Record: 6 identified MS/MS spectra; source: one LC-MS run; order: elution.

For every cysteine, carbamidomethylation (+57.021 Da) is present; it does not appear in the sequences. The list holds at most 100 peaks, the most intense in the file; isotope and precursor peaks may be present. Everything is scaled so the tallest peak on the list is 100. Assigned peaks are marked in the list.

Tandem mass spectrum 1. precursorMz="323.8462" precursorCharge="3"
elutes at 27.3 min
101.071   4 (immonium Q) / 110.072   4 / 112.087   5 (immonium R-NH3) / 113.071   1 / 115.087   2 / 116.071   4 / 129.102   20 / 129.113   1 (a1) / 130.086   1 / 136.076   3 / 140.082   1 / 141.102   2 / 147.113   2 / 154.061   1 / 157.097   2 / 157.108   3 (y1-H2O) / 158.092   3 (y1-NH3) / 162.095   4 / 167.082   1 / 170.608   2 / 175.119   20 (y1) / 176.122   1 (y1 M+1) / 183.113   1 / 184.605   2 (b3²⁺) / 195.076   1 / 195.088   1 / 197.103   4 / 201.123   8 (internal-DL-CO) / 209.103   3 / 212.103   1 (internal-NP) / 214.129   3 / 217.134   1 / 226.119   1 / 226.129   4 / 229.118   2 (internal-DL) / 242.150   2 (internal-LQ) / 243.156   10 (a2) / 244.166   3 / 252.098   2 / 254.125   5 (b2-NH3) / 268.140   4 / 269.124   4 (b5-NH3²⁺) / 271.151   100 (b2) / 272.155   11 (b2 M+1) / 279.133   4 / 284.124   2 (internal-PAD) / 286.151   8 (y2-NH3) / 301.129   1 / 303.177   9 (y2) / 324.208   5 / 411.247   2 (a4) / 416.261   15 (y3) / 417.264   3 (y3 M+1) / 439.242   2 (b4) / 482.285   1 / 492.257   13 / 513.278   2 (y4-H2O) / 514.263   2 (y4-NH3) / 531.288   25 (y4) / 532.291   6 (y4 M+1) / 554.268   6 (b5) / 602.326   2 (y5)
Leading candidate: RNPADLQR
Confidence: almost certain
Other contenders: nothing close
Modifications: none; Calculated mass: 968.5152 Da; Error: +1.6 ppm; Bonds covered: 6 of 7

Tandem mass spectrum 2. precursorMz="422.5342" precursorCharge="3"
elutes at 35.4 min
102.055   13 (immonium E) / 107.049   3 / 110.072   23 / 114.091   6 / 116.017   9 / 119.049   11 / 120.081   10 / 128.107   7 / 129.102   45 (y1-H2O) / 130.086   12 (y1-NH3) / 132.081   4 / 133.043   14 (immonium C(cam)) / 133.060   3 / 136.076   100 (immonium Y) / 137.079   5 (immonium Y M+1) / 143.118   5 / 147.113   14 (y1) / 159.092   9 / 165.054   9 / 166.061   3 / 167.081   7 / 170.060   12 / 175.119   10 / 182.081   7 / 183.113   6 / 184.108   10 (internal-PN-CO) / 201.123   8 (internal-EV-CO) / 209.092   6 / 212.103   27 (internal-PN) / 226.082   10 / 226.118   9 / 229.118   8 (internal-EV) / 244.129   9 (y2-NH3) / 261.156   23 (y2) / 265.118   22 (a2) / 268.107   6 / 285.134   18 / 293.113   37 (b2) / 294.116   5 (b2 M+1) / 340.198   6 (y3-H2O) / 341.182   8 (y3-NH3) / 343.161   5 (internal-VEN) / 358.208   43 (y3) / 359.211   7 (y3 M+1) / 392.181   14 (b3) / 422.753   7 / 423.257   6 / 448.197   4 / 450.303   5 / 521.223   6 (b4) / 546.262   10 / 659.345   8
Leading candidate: YEVENCLPNK
Confidence: almost certain
Other contenders: nothing close
Modifications: only the fixed ones; Calculated mass: 1264.5758 Da; Error: +3.9 ppm; Bonds covered: 6 of 9

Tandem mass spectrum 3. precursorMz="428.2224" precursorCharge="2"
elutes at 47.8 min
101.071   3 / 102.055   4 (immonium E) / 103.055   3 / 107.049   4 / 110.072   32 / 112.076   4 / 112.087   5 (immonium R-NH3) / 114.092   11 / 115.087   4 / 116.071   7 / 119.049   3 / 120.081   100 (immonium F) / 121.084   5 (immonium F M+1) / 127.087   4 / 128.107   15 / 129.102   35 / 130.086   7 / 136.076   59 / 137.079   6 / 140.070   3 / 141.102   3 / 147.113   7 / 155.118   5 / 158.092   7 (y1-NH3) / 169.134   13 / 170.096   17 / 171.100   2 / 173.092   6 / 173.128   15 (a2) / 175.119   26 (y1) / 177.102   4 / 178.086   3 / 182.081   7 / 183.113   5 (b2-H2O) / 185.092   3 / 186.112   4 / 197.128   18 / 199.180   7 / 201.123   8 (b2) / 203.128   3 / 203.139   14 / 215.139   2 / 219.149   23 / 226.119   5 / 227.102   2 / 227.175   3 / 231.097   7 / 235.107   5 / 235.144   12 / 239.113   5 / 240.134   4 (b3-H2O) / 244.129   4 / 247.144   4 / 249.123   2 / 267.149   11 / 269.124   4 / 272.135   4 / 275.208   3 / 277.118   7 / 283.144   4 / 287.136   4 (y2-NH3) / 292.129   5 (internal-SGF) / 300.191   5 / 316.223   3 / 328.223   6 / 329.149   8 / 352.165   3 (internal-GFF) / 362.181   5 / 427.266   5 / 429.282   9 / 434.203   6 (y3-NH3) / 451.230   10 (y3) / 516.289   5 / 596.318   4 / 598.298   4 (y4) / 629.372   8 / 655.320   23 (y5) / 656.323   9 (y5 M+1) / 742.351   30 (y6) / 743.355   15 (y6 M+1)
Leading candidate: LSGFFER
Confidence: almost certain
Other contenders: nothing close
Modifications: none; Calculated mass: 854.4287 Da; Error: +1.9 ppm; Bonds covered: 5 of 6

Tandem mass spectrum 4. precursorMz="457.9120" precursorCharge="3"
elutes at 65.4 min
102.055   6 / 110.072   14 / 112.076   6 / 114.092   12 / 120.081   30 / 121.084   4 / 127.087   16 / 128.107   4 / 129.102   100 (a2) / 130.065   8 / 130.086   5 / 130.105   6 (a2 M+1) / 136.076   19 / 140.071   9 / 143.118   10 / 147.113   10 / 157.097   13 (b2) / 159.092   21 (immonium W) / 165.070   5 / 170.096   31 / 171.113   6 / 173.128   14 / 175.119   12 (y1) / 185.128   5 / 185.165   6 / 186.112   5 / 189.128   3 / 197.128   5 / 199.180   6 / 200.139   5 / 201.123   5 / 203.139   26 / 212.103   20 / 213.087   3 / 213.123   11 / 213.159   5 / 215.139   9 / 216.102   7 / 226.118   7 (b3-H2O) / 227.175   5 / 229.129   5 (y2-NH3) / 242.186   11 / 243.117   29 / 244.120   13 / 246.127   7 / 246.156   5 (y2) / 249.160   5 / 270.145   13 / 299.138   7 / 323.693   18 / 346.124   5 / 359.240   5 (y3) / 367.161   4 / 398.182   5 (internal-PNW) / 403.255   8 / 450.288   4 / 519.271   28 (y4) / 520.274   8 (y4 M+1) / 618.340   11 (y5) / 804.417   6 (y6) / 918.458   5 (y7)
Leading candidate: GVSLPNWVCLAR
Confidence: almost certain
Other contenders: nothing close
Modifications: only the fixed ones; Calculated mass: 1370.7129 Da; Error: +0.9 ppm; Bonds covered: 8 of 11

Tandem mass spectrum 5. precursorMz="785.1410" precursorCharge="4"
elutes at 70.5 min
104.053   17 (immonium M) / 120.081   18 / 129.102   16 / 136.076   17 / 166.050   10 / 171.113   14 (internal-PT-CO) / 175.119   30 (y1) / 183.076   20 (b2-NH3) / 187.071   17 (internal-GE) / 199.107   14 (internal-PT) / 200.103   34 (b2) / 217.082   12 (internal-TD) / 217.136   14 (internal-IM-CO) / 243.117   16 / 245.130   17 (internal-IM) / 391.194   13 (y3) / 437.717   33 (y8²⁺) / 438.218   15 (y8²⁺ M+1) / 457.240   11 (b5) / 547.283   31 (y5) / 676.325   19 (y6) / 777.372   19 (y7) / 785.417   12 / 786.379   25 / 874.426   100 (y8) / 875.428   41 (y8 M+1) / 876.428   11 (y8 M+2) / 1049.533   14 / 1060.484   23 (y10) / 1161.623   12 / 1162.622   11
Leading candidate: AQGSLPEVSNHASILIMLTDGEPTEGVTDR
Confidence: highly likely
Other contenders: nothing close
Modifications: none; Calculated mass: 3136.5347 Da; Error: +0.1 ppm; Bonds covered: 9 of 29

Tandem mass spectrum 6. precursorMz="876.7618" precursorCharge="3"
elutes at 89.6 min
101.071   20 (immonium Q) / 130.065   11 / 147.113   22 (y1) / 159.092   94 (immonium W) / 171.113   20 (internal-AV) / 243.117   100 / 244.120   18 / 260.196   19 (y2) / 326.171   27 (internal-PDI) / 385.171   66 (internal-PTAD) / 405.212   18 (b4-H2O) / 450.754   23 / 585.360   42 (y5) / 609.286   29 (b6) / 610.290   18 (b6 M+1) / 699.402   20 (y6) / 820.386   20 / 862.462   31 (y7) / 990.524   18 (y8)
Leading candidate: [-17.0265]-QLPTADLMQEWGDAVQYNPDIIK
Confidence: highly likely
Other contenders: nothing close
Modifications: cyclisation to pyroglutamate on the N-terminus; Calculated mass: 2627.2578 Da; Error: +2.2 ppm; Bonds covered: 7 of 22

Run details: This sample is of Equus caballus origin. Sample details: material: synovial fluid; extract: ProteoMiner depleted. Digestion of the proteins employed trypsin. Instrument | Q Exactive.